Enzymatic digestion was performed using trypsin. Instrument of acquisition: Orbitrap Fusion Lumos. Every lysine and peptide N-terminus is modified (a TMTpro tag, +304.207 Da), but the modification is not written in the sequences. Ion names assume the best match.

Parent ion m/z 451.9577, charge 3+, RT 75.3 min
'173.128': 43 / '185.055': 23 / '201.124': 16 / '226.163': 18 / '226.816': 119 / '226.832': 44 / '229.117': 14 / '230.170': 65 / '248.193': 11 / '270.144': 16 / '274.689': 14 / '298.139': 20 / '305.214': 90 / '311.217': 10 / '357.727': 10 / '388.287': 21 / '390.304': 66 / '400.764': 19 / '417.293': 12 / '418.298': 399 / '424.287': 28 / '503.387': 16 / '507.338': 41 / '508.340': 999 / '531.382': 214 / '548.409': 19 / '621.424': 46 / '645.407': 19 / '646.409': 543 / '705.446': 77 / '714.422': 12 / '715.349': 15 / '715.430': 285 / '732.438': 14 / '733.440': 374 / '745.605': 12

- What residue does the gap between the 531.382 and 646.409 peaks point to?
  Delta = 115.027; match: aspartate (D) (residue mass 115.027).

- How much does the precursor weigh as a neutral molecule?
  1352.851 Da, where the mass equals 3 times (m/z − 1.00728).

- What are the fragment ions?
  226.16 y1^2 +K, 508.34 y2 +G, 621.42 y3 +L, 311.22 y3^2, 418.30 b1 +L, 531.38 b2 +L, 646.41 b3 +D, 733.44 b4 +S, 715.43 b4-H2O, 390.30 a1, 503.39 a2, 705.45 a4, 173.13 internal SL-CO, 201.12 internal SL, 229.12 internal LD, 305.21 whole tag

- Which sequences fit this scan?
  1. LLDSLGK: 95%

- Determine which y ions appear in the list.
  y1, y2 and y3.

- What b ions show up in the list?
  b1, b2, b3 and b4.

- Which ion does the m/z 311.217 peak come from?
  m/z: 311.217 | Ion: y3^2 | Description: the last 3 residues (LGK), charge 2+

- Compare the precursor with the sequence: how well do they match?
  -0.9 ppm, based on a calculated m/z of 451.9581.